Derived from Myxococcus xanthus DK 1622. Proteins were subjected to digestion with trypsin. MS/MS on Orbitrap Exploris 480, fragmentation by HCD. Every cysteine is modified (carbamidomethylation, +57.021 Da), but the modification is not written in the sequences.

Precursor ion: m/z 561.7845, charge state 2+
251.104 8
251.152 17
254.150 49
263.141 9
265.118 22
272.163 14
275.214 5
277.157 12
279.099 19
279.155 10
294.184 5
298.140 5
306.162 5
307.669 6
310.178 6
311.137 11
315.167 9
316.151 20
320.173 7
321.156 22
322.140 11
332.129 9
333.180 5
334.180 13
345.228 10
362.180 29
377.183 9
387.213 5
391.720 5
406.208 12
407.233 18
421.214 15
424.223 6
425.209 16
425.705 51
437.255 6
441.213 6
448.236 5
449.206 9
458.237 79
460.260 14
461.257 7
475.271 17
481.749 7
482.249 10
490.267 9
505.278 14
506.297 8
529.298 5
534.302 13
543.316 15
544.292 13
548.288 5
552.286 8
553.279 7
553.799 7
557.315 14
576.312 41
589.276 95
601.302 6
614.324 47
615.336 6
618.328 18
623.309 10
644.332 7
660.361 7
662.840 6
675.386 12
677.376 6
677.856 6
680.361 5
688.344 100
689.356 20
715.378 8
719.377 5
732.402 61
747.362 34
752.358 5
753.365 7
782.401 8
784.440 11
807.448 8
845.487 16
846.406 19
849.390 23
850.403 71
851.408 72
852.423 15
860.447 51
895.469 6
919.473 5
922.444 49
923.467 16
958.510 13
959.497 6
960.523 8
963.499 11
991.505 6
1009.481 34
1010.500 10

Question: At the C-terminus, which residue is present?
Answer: Arginine (R).

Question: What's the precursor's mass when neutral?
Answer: (m/z − 1.00728) × 2 = 1121.554 Da.

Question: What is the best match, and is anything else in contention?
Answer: {"LSAYVMPEGR": 0.99}

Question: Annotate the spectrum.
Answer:
254.150 b3-H2O
272.163 b3
322.140 int SAY
441.213 y4-NH3
458.237 y4
506.297 a5
534.302 b5
553.279 parent-NH3²⁺
589.276 y5
688.344 y6
851.408 y7
922.444 y8
1009.481 y9

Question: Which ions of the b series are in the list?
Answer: b3 and b5.

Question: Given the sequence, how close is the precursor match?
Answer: Computed m/z 561.7842, giving +0.5 ppm error.

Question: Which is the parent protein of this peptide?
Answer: Bis(5'-nucleosyl)-tetraphosphatase, symmetrical (MXAN_7163, Q1CWE7), residues 196 to 205.

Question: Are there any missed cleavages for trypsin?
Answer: Zero missed sites.